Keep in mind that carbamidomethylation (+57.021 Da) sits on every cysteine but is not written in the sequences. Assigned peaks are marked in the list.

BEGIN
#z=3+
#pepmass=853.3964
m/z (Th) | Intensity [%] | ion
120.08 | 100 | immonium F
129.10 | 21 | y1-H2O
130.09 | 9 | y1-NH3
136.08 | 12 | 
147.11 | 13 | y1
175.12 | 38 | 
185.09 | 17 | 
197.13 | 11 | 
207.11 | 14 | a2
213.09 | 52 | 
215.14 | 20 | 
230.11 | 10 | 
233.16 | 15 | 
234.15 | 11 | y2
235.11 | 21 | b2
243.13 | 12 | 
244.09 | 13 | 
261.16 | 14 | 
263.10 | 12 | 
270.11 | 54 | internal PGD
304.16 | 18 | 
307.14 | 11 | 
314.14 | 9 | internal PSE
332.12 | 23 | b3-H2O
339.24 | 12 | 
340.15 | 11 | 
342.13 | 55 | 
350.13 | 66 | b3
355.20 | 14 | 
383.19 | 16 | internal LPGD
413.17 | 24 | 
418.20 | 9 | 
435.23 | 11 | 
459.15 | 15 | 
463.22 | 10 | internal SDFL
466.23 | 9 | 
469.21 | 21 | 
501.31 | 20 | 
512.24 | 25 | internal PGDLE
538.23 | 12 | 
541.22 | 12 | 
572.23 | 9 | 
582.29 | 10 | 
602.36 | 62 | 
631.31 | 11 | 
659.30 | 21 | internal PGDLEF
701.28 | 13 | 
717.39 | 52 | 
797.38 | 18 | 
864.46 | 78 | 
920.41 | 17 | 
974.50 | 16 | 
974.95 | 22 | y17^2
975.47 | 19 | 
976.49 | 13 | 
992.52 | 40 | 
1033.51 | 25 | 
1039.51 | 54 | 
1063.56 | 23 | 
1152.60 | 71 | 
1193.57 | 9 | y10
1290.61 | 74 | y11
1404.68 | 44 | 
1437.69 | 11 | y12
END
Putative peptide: FSDFLPGDLEFPSEEEKEEVSK (90%)
Monoisotopic mass: 2557.1748 Da
Error: -2.9 ppm
Backbone bonds with an ion: 8 of 21
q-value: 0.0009

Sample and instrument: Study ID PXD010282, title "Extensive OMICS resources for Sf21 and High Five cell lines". Species in the dataset: Spodoptera frugiperda and Trichoplusia ni. Sample details: strain: Sf21; material: cells; extract: tryptic peptides, high pH reversed-phase prefractionated; method: MaxQuant Andromeda peak list, HCD FTMS. The proteins underwent trypsin digestion. Where isotope peaks gave a fragment's charge, it was converted to its singly charged m/z.